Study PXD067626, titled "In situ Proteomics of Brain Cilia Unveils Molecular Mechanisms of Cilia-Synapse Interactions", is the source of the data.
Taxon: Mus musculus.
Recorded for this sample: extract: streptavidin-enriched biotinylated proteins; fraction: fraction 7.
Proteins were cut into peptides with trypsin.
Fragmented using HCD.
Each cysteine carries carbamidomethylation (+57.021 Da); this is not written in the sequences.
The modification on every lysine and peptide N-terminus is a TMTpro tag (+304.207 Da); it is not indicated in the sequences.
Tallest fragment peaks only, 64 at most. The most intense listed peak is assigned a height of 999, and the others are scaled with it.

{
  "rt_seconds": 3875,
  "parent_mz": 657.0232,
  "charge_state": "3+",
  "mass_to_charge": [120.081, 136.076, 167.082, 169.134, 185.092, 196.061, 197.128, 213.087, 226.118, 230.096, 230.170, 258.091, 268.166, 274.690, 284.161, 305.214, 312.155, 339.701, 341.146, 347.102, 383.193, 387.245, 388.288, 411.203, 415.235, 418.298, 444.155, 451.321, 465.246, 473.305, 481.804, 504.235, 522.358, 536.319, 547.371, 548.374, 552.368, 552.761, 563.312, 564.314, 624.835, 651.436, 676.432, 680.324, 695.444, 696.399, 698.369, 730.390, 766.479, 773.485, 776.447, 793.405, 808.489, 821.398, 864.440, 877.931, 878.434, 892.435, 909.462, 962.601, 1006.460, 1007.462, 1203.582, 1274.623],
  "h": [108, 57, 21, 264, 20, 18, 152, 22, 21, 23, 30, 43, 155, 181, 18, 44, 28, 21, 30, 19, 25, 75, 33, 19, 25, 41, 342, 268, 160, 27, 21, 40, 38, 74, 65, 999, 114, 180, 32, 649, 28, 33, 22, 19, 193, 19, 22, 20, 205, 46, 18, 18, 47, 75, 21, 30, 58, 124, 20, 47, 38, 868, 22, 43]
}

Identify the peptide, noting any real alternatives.
1. CVPCADPVAFPK: 99%

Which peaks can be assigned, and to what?
F immonium 120.081
int VP-CO 169.134
int DP-CO 185.092
int VP 197.128
int DP 213.087
int PC-CO 230.096
int PC 258.091
int PVA 268.166
y2++ 274.690
intact tag 305.214
int DPV 312.155
int CAD 347.102
int ADPV 383.193
int PVAF 415.235
int PCAD 444.155
y1 451.321
b1 465.246
y6++ 481.804
a2 536.319
y2 548.374
b2 564.314
y3 695.444
y4 766.479
a4 793.405
b4 821.398
a5 864.440
b5 892.435
y6 962.601
b6 1007.462
b8 1203.582
b9 1274.623

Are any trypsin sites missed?
The peptide contains none.

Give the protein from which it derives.
Serotransferrin (Tf, Q921I1), residues 177 to 188 (not unique: other genes encoding it, 1).

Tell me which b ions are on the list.
b1, b2, b4, b5, b6, b8 and b9.

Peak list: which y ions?
y1, y2, y3, y4 and y6.